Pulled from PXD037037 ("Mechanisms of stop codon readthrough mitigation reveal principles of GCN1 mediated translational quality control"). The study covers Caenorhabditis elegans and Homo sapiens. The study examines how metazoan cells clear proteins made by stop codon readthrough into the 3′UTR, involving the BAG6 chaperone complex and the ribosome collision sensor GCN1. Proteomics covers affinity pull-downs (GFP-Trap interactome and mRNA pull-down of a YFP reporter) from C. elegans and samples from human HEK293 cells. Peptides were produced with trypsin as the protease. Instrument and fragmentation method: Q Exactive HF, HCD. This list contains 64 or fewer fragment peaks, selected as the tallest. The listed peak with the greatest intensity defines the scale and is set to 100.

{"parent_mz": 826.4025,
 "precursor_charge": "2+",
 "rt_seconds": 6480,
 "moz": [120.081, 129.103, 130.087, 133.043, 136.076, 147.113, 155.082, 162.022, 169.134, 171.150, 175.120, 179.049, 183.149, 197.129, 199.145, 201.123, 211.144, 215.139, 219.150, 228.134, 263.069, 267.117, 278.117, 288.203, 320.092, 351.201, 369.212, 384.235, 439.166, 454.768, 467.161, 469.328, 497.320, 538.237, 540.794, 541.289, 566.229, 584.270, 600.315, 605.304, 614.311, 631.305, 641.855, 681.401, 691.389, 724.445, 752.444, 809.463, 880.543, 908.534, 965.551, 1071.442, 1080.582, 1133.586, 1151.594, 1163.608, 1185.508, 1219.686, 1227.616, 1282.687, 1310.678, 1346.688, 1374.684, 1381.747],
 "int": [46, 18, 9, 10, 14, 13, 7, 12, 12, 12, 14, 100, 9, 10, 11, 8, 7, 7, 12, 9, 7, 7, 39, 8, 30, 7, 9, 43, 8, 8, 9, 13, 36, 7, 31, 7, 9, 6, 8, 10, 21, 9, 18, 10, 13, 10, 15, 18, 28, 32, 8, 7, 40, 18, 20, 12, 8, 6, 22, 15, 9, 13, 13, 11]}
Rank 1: LNRLPSAGVGDM[Oxidation]FVC[Carbamidomethyl] (confidence 99%)
Modifications: oxidation on M12 and carbamidomethylation on C15; Calculated monoisotopic mass: 1650.7858 Da; Mass error: +2.8 ppm; Explained intensity: 62%; Protein match: Large ribosomal subunit protein uL14 (rpl-23, P48158); Position in protein: 49-63; Taxon: Caenorhabditis elegans; Neutral mass: 1650.790 Da
Annotation: imm F (120.081), imm C(cam) (133.043), y1 (179.049), internal LP-CO (183.149), internal LP (211.144), b2 (228.134), internal DM[Oxidation] (263.069), y2 (278.117), internal GDM[Oxidation] (320.092), internal LPSA (369.212), b3 (384.235), b9++ (454.768), internal GDM[Oxidation]F (467.161), a4 (469.328), b4 (497.320), b11++ (540.794), b12-H2O++ (605.304), b12++ (614.311), b6 (681.401), a7 (724.445), b7 (752.444), b8 (809.463), b9 (908.534), b10 (965.551), b11 (1080.582), b12 (1227.616), b13-CH4SO (1310.678), a13 (1346.688), b13 (1374.684)